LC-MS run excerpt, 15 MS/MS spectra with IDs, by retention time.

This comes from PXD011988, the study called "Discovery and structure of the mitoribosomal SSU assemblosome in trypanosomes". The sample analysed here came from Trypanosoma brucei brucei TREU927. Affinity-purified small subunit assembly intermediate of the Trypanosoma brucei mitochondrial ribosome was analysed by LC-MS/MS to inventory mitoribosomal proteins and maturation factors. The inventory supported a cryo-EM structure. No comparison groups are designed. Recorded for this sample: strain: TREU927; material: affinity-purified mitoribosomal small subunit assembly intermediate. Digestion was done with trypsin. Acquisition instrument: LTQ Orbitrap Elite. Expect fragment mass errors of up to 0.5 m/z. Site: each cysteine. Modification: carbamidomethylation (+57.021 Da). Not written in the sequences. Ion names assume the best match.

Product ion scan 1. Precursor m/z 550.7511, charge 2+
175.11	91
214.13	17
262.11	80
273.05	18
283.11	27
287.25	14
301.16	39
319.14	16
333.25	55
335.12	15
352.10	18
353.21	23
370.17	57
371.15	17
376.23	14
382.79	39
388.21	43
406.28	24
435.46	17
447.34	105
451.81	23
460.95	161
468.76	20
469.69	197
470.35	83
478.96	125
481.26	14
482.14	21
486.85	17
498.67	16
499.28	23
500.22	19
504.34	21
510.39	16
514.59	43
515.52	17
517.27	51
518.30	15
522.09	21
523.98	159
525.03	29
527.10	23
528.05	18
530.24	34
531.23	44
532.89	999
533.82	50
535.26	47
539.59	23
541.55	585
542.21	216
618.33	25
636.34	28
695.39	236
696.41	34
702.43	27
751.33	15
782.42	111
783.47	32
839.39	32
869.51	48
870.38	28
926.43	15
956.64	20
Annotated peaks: y1 +R = 175.11, y2 +S = 262.11, y3 +A = 333.25, y4 +N = 447.34, y6 +FT = 695.39, y7 +S = 782.42, y8 +S = 869.51, y9 +S = 956.64, y9++ = 478.96, b5 = 406.28, b9 = 839.39, y5-H2O = 530.24, y5-NH3 = 531.23, y9-H2O++ = 469.69, b4-H2O = 301.16, b5-H2O = 388.21, b6-H2O = 535.26, b7-H2O = 636.34, precursor-H2O++ = 541.55, y6 iso1 = 696.41, y7 iso1 = 783.47, y8 iso1 = 870.38
Match: GSSSSFTNASR [99%]
Modifications: none
Organism: Trypanosoma brucei
Precursor neutral mass: 1099.488 Da

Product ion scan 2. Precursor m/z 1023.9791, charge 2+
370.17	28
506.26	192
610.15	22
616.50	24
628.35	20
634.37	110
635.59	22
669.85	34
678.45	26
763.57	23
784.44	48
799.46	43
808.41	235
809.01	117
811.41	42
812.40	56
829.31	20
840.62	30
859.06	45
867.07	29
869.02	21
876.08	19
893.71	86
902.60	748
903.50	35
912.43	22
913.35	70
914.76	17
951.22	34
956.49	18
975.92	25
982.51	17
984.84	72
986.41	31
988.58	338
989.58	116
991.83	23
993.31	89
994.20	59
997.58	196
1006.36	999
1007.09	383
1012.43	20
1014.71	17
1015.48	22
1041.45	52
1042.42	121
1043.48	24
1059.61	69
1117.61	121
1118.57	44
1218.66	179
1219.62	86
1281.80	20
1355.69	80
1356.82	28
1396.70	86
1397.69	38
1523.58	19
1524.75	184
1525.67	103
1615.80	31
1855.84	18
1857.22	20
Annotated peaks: y4 = 506.26, y5 +K = 634.37, y6 +E = 763.57, y8 +PQ = 988.58, y9 +E = 1117.61, y10 +T = 1218.66, y10++ = 610.15, y11 +H = 1355.69, y11++ = 678.45, y13 +PY = 1615.80, y13++ = 808.41, y14++ +T = 859.06, y15++ +S = 902.60, b7 = 829.31, b9 +TE = 1059.61, y5-H2O = 616.50, y13-H2O++ = 799.46, y15-H2O++ = 893.71, b7-H2O = 811.41, b7-NH3 = 812.40, b8-H2O = 912.43, b8-NH3 = 913.35, b9-H2O = 1041.45, b9-NH3 = 1042.42, b12-NH3 = 1396.70, b13-NH3 = 1524.75, b16-NH3 = 1855.84, y8 iso1 = 989.58, b9-NH3 iso1 = 1043.48, y9 iso1 = 1118.57, y10 iso1 = 1219.62, y11 iso1 = 1356.82, b12-NH3 iso1 = 1397.69, b13-NH3 iso1 = 1525.67
Match: QDSTPYHTEPQEKPAYR [99%]
Modifications: none
Organism: Trypanosoma brucei
Precursor neutral mass: 2045.944 Da

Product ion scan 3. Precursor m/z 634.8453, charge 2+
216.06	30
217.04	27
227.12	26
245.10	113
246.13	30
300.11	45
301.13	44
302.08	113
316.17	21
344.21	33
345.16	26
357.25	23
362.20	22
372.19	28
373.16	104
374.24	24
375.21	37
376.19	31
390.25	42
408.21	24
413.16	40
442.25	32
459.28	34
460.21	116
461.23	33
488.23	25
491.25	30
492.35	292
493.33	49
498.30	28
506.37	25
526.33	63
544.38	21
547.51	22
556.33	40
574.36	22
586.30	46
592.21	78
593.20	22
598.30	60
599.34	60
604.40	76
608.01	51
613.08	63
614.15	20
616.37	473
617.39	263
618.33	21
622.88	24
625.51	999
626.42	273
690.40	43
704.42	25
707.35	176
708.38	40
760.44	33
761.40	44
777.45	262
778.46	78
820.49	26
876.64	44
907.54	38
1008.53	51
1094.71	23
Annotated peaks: y4 = 492.35, y6 +PD = 704.42, b7 = 777.45, b7-NH3 = 760.44, precursor-H2O++ = 625.51, y4 iso1 = 493.33, b7 iso1 = 778.46
Match: RVHATPDVFAR [95%]
Modifications: none
Organism: Trypanosoma brucei
Precursor neutral mass: 1267.676 Da

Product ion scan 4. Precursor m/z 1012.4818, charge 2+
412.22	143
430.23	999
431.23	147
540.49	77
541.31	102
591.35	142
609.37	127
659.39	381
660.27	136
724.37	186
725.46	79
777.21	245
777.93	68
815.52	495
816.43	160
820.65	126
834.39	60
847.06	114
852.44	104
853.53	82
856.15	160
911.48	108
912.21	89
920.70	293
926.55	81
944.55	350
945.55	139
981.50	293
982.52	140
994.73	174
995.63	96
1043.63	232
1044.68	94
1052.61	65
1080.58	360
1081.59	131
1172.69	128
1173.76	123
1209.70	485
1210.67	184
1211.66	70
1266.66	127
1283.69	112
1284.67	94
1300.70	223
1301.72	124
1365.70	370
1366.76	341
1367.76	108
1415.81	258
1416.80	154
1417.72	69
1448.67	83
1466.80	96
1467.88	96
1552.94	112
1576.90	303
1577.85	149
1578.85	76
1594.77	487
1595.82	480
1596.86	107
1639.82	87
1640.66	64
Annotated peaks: y4 = 430.23, y6 +TQ = 659.39, y8 +GV = 815.52, y9 +E = 944.55, y10 +V = 1043.63, y11 +E = 1172.69, y12 +Q = 1300.70, y13 +D = 1415.81, y14 +H = 1552.94, y14++ = 777.21, y15 +S = 1639.82, y15++ = 820.65, y16++ +A = 856.15, y17++ +E = 920.70, b6 = 609.37, b7 +D = 724.37, b8 +Q = 852.44, b9 +E = 981.50, b10 +V = 1080.58, b11 +E = 1209.70, b12 +G = 1266.66, b13 +V = 1365.70, b14 +T = 1466.80, b15 +Q = 1594.77, y4-H2O = 412.22, y5-H2O = 540.49, y5-NH3 = 541.31, y9-H2O = 926.55, y12-NH3 = 1283.69, b6-H2O = 591.35, b8-H2O = 834.39, b14-H2O = 1448.67, a10 = 1052.61, y4 iso1 = 431.23, y6 iso1 = 660.27, b7 iso1 = 725.46, y8 iso1 = 816.43, y9 iso1 = 945.55, b9 iso1 = 982.52, y10 iso1 = 1044.68, b10 iso1 = 1081.59, b11 iso1 = 1210.67, y12-NH3 iso1 = 1284.67, y12 iso1 = 1301.72, b13 iso1 = 1366.76, y13 iso1 = 1416.80, b14 iso1 = 1467.88, b15 iso1 = 1595.82, y15 iso1 = 1640.66
Match: AIEASHDQEVEGVTQPGEK [99%]
Modifications: none
Organism: Trypanosoma brucei
Precursor neutral mass: 2022.949 Da

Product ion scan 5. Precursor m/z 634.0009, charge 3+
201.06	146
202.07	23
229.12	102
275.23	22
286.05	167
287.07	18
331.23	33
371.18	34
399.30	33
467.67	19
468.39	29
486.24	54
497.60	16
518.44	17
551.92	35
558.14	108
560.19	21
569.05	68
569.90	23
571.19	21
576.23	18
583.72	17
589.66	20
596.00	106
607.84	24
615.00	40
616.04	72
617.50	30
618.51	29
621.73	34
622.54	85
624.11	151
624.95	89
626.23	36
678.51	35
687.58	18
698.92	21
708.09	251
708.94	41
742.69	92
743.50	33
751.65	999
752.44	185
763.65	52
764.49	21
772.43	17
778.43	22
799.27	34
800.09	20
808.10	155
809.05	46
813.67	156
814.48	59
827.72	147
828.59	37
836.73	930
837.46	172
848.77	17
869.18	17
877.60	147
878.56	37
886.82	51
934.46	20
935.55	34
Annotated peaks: y2 +KK = 275.23, y11++ = 708.09, y12++ +S = 751.65, y13++ +L = 808.10, y14++ +G = 836.73, y14+++ = 558.14, y15+++ +L = 596.00, b2 +DL = 229.12, b3 +G = 286.05, b4 +L = 399.30, b5 +S = 486.24, b14++ = 813.67, b15++ +K = 877.60, y14-H2O++ = 827.72, a2 = 201.06
Match: DLGLSYTRPLHENEKK [99%]
Modifications: none
Organism: Trypanosoma brucei
Precursor neutral mass: 1898.981 Da

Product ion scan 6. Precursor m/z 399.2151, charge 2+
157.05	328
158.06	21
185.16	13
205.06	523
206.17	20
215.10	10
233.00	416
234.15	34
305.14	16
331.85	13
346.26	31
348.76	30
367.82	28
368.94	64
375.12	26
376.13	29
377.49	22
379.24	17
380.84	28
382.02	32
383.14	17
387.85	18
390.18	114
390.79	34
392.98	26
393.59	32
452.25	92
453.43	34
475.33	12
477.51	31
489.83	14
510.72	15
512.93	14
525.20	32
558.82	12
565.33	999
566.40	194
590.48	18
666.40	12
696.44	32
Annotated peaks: y2 +SK = 234.15, y3 +A = 305.14, y4 +F = 452.25, y5 +L = 565.33, y6 +M = 696.44, y6++ = 348.76, b2 +TM = 233.00, b3 +L = 346.26, a2 = 205.06, precursor-H2O++ = 390.18, y4 iso1 = 453.43, y5 iso1 = 566.40
Match: TMLFASK [99%]
Modifications: none
Organism: Trypanosoma brucei
Precursor neutral mass: 796.416 Da

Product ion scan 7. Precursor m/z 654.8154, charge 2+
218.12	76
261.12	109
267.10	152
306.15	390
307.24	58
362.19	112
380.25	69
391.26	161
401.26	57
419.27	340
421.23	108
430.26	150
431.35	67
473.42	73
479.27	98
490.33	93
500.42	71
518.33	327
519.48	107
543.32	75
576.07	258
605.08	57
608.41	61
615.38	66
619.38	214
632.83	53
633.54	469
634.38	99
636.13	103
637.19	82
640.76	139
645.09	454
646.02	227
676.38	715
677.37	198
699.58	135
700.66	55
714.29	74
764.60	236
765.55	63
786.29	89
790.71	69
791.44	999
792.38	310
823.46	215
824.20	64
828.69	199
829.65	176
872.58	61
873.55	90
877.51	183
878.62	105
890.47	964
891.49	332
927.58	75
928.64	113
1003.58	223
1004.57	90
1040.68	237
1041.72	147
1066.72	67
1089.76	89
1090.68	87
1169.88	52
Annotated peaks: y4 = 421.23, y6 +PT = 619.38, y7 +G = 676.38, y8 +D = 791.44, y9 +V = 890.47, y10 +I = 1003.58, y11++ +F = 576.07, b3 +TGF = 306.15, b4 +I = 419.27, b5 +V = 518.33, b6 +D = 633.54, y9-H2O = 872.58, b4-H2O = 401.26, b5-H2O = 500.42, b6-H2O = 615.38, b10-H2O = 927.58, a4 = 391.26, a5 = 490.33, b5 iso1 = 519.48, b6 iso1 = 634.38, y7 iso1 = 677.37, y8 iso1 = 792.38, y9 iso1 = 891.49, y10 iso1 = 1004.57
Match: TGFIVDGPTGCGK [99%]
Modifications: only the fixed ones
Organism: Trypanosoma brucei
Precursor neutral mass: 1307.616 Da

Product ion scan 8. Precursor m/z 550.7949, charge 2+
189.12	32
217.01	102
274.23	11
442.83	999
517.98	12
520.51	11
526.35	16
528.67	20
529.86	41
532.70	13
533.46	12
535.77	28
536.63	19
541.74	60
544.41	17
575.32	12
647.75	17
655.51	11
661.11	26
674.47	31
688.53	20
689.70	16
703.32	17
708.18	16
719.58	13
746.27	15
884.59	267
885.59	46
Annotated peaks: y6 = 674.47, y8 +PI = 884.59, y8++ = 442.83, b2 +SE = 217.01, b5 +PIV = 526.35, a2 = 189.12, precursor-H2O++ = 541.74, y8 iso1 = 885.59
Match: SEPIVELADK [90%]
Modifications: none
Organism: Trypanosoma brucei
Precursor neutral mass: 1099.575 Da

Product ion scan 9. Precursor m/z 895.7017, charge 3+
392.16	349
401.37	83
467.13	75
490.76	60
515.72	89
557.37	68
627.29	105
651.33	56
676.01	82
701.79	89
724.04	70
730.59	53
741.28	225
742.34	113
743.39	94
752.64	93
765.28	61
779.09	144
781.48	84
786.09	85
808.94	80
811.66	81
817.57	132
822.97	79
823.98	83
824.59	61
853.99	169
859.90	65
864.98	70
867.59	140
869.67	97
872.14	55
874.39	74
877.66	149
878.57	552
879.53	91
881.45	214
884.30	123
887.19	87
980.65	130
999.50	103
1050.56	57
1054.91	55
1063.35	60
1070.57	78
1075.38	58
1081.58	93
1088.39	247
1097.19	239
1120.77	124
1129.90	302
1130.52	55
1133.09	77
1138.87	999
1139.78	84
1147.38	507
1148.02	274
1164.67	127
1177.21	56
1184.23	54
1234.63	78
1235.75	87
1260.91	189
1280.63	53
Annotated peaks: y3 +PEF = 392.16, y6 +SAT = 651.33, b10 = 999.50, b11 +A = 1070.57, b15++ = 701.79, b17++ +AC = 817.57, b24++ = 1097.19, b25++ +T = 1147.38, b27++ +PE = 1260.91, b21-H2O++ = 980.65, b25-H2O++ or b25-NH3++ = 1138.87
Match: SNDSHSNTGVASGTSACTDGAGSATPEF [90%]
Modifications: only the fixed ones
Organism: Trypanosoma brucei
Precursor neutral mass: 2684.083 Da

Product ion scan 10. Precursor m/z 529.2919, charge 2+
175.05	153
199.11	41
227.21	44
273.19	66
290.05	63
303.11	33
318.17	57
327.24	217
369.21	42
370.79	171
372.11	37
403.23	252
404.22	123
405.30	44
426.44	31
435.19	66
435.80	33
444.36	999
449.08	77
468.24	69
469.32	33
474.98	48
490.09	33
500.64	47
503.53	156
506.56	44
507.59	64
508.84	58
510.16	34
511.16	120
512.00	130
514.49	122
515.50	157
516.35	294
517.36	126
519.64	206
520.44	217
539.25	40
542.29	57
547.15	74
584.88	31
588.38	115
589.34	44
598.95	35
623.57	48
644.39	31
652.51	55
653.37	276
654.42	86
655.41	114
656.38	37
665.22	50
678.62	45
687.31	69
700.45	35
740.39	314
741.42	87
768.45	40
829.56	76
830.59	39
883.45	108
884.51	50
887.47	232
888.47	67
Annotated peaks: y1 +R = 175.05, y3 +ID = 403.23, y4 +I = 516.35, y5 +H = 653.37, y5++ = 327.24, y6 +S = 740.39, y6++ = 370.79, y7 +F = 887.47, y7++ = 444.36, b3 +GIF = 318.17, b5 +SH = 542.29, b6 +I = 655.41, b7 +I = 768.45, b8 +D = 883.45, y2-NH3 = 273.19, precursor-H2O++ = 520.44, y4 iso1 = 517.36, y5 iso1 = 654.42, b6 iso1 = 656.38, y6 iso1 = 741.42, b8 iso1 = 884.51, y7 iso1 = 888.47
Match: GIFSHIIDR [99%]
Modifications: none
Organism: Trypanosoma brucei
Precursor neutral mass: 1056.569 Da

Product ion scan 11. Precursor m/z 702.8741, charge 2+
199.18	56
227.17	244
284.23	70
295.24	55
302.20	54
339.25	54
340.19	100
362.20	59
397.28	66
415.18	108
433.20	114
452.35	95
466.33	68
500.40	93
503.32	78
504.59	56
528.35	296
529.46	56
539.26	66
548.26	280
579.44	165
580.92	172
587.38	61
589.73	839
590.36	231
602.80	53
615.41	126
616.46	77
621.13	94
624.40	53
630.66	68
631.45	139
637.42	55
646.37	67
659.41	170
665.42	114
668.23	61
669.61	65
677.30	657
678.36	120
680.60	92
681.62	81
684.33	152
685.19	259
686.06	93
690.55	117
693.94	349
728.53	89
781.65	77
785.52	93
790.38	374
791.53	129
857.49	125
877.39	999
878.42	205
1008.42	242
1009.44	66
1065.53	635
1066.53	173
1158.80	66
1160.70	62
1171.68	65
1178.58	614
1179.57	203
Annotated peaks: y3 +QSK = 362.20, y4 +A = 433.20, y5 +D = 548.26, y6 +E = 677.30, y6++ = 339.25, y7 +I = 790.38, y8 +S = 877.39, y9 +M = 1008.42, y10 +G = 1065.53, y11 +L = 1178.58, y11++ = 589.73, y12++ +I = 646.37, b2 +LI = 227.17, b3 +L = 340.19, b4 +G = 397.28, b5 +M = 528.35, b6 +S = 615.41, b7 +I = 728.53, b8 +E = 857.49, b11 +DAQ = 1171.68, y4-H2O = 415.18, y11-H2O = 1160.70, y11-H2O++ = 580.92, y12-H2O++ = 637.42, a2 = 199.18, a5 = 500.40, a6 = 587.38, precursor-H2O++ = 693.94, b5 iso1 = 529.46, y6 iso1 = 678.36, y7 iso1 = 791.53, y8 iso1 = 878.42, y9 iso1 = 1009.44, y10 iso1 = 1066.53, y11 iso1 = 1179.57
Match: LILGMSIEDAQSK [99%]
Modifications: none
Organism: Trypanosoma brucei
Precursor neutral mass: 1403.734 Da

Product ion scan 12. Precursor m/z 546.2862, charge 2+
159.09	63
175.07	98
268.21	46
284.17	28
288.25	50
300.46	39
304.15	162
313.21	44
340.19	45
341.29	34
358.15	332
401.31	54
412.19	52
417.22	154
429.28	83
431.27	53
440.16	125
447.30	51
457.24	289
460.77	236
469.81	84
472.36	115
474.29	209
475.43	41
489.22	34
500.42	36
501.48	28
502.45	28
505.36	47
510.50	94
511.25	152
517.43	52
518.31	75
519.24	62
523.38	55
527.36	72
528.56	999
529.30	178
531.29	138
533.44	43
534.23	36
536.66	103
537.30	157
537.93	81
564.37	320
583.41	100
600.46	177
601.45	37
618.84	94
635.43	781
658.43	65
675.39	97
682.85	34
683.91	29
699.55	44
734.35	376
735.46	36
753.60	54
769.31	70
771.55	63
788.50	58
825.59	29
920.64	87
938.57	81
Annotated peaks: y1 +R = 175.07, y2 +E = 304.15, y3 +L = 417.22, y4 +F = 564.37, y5 +A = 635.43, y6 +V = 734.35, y7 +W = 920.64, y7++ = 460.77, b3 +GNW = 358.15, b4 +V = 457.24, b6 +AF = 675.39, b7 +L = 788.50, b3-H2O = 340.19, b4-NH3 = 440.16, b5-NH3 = 511.25, a4 = 429.28, precursor-H2O++ = 537.30, Imm-W = 159.09, y6 iso1 = 735.46
Match: GNWVAFLER [99%]
Modifications: none
Organism: Trypanosoma brucei
Precursor neutral mass: 1090.558 Da

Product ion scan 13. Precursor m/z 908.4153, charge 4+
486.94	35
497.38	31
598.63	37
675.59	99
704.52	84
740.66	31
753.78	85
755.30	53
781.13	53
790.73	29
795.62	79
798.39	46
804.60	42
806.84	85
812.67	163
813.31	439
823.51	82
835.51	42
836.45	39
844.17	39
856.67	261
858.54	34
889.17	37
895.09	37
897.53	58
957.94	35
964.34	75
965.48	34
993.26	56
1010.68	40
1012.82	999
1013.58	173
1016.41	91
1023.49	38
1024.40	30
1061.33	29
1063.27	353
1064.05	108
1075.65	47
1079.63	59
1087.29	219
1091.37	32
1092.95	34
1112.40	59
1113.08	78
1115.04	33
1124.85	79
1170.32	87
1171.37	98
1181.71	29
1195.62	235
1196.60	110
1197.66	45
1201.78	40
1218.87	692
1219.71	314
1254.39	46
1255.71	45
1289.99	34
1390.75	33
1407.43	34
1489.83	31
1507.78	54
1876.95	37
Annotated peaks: y8 = 1023.49, y17++ = 1012.82, y17+++ = 675.59, y18++ +T = 1063.27, y20++ +DV = 1170.32, y21++ +P = 1218.87, y21+++ = 812.67, y22++ +A = 1254.39, y26+++ = 1016.41, y28+++ +LV = 1087.29, b6 = 835.51, b9 +ECA = 1195.62, b12++ +PDV = 753.78, b13++ +T = 804.60, y21-H2O+++ = 806.84, b20-H2O++ = 1181.71, b11++ or b5-H2O = 704.52, y8 iso1 = 1024.40, b9 iso1 = 1196.60
Match: WWLVHLECAPDVTPGTFIAWLDCCGTHTCK [90%]
Modifications: only the fixed ones
Organism: Trypanosoma brucei
Precursor neutral mass: 3629.632 Da

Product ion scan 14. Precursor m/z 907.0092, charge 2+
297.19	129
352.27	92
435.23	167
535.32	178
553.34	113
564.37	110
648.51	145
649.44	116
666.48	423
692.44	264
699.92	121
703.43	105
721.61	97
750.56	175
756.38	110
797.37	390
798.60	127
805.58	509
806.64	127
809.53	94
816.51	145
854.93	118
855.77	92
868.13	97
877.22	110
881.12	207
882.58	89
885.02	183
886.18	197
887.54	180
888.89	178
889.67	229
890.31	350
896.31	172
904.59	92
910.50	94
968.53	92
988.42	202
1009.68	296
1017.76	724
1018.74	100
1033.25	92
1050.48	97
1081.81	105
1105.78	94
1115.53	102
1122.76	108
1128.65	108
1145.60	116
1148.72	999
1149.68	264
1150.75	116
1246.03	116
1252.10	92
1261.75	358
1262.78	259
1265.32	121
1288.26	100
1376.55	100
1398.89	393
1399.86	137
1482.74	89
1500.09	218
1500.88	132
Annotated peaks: y6 = 703.43, y7 +L = 816.51, y8 +A = 887.54, y14++ = 750.56, b7 = 756.38, y9-H2O = 968.53, y14-NH3 = 1482.74, b8-H2O = 809.53
Match: TVLEEALAVALDVNTVR [90%]
Modifications: none
Organism: Trypanosoma brucei
Precursor neutral mass: 1812.004 Da

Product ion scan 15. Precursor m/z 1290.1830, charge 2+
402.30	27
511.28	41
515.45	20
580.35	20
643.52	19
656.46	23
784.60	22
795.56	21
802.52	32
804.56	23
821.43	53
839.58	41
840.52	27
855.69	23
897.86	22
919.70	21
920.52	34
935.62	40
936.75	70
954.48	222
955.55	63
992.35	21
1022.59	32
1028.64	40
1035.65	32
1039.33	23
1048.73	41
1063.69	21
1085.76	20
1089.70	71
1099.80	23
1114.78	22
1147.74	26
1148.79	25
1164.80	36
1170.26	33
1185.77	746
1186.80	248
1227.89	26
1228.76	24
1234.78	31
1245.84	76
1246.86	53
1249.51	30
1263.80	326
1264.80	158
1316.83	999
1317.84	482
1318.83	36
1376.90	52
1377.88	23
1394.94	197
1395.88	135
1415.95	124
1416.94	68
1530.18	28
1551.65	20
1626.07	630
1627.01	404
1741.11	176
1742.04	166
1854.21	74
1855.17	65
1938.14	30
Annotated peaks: y4 = 402.30, y5 +L = 515.45, y6 +Q = 643.52, y11 = 1185.77, y12 +M = 1316.83, y13 +V = 1415.95, y15 +PL = 1626.07, y16 +D = 1741.11, y17 +L = 1854.21, b4 = 511.28, b7 +SQL = 839.58, b8 +D = 954.48, b10 +PL = 1164.80, b11 +V = 1263.80, b12 +M = 1394.94, b5-H2O = 580.35, b7-H2O = 821.43, b10-NH3 = 1147.74, b11-H2O = 1245.84, b12-H2O = 1376.90, b7 iso1 = 840.52, b8 iso1 = 955.55, y11 iso1 = 1186.80, b11 iso1 = 1264.80, y12 iso1 = 1317.84, b12 iso1 = 1395.88, y13 iso1 = 1416.94, y15 iso1 = 1627.01, y16 iso1 = 1742.04, y17 iso1 = 1855.17
Match: YFSLSQLDPLVMPSCVVQLLAAK [90%]
Modifications: only the fixed ones
Organism: Trypanosoma brucei
Precursor neutral mass: 2578.351 Da